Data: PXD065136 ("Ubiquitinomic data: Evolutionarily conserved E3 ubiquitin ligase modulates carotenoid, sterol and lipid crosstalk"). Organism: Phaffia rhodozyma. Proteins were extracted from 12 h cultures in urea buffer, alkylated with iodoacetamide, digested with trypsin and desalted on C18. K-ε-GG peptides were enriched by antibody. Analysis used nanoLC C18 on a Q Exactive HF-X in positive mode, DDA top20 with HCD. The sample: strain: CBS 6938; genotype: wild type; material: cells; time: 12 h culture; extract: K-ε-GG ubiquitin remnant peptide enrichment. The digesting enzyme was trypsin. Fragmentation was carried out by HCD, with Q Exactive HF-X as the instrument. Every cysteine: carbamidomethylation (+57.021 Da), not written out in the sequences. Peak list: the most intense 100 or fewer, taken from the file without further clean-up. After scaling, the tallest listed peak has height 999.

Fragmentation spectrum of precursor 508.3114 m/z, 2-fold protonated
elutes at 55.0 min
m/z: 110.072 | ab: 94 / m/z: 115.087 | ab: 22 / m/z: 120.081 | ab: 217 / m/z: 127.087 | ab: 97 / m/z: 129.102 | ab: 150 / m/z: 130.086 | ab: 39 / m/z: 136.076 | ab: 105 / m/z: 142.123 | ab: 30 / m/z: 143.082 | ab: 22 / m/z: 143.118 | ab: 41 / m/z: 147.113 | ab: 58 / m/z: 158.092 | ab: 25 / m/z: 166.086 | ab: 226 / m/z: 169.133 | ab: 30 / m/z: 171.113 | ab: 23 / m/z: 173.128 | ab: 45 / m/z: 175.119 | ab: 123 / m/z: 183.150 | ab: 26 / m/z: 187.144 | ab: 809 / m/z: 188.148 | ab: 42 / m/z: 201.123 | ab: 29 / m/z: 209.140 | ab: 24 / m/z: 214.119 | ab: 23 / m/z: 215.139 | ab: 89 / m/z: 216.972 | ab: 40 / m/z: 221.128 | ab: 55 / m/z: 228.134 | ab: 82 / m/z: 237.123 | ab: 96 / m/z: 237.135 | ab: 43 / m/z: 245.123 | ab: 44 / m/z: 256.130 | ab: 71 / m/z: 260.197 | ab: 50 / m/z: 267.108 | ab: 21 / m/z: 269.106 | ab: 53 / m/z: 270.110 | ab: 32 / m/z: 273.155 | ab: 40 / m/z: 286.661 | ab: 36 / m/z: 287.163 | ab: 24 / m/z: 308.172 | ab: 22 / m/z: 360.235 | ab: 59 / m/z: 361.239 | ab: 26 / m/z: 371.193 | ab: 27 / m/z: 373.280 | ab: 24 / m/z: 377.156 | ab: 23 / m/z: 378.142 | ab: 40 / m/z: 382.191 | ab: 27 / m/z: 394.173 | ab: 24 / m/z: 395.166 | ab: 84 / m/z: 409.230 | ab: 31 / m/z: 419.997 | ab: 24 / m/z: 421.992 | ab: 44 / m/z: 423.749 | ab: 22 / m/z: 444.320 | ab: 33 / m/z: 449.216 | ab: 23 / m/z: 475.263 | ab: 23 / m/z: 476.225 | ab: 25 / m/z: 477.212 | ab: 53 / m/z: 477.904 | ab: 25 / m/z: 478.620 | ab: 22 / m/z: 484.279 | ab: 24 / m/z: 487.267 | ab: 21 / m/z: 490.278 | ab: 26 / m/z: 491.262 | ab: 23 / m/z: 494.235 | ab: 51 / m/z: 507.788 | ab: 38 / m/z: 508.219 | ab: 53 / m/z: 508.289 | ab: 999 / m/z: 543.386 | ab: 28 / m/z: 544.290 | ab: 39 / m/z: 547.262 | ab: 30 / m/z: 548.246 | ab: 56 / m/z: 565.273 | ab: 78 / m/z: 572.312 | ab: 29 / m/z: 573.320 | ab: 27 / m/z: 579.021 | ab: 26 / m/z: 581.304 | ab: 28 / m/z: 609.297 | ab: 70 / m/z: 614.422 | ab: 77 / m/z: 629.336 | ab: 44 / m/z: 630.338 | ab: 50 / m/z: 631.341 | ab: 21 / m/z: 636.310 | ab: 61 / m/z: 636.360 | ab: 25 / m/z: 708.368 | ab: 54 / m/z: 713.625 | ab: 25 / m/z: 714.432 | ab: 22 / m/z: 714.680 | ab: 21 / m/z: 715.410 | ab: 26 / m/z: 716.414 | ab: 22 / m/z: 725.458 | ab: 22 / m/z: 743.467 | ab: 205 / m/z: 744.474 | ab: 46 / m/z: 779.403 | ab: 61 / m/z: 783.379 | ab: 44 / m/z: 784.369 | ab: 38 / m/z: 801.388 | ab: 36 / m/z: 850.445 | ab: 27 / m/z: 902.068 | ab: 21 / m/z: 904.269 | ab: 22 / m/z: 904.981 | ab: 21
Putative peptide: (+43.01)-TKEAVALLK
Reliability: 80%
Precursor neutral mass: 1014.608 Da
Peak identities: 743.467 y7, 129.102 y1-18, 237.123 b4^2+, 614.422 y6, 256.130 b2-17, 147.113 y1, 260.197 y2, 744.474 y7 13C, 273.155 b2, 130.086 y1-17, 444.320 y4, 543.386 y5, 373.280 y3, 725.458 y7-18